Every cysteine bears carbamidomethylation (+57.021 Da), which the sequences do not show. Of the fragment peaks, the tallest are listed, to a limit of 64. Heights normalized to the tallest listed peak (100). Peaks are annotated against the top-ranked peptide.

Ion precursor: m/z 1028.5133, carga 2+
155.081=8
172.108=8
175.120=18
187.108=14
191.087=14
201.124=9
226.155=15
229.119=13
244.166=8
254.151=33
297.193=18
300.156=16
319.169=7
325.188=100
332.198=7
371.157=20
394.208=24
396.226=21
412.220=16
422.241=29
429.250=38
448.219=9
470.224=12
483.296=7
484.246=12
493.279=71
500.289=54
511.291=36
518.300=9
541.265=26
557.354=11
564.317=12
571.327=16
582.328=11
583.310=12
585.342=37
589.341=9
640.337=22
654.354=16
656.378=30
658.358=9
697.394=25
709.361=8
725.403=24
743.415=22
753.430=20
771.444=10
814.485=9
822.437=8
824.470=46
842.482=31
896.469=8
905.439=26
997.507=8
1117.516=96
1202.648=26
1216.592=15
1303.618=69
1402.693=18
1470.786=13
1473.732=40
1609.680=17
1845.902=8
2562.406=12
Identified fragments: 175.120: y_1 | 319.169: y_3 | 371.157: internal PASD | 448.219: y_4 | 484.246: b_5 | 541.265: internal PASDVA | 583.310: b_6 | 654.354: b_7 | 753.430: b_8 | 822.437: b_9-H2O | 905.439: y_9 | 1117.516: y_11 | 1216.592: y_12 | 1303.618: y_13 | 1402.693: y_14 | 1473.732: y_15 | 1845.902: y_19
Possible sequences:
1. IPASDVAVSVPDAASLDESGR (near certain)
Modifications: none
Formula: C86H142N24O34
Precursor error: +0.0 ppm
Explained intensity: 30%
Protein match: Ribosome hibernation promoting factor (lrtA, A0ABY3Z7I7)
Protein positions: 109-129
Organism: Streptomyces rimosus
Residues whose order the peaks leave open: I1-P2, A3-D5, P11-D12, A13-D17, S19-G20

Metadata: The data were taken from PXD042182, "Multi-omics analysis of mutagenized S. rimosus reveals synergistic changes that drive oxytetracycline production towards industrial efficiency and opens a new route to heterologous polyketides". The sample was obtained from Streptomyces rimosus subsp. rimosus. Sample details: material: cells. Digest: trypsin. The mass spectrometer used for acquisition was Q Exactive HF. Fragments with a clear isotope pattern were recalculated as singly charged ions.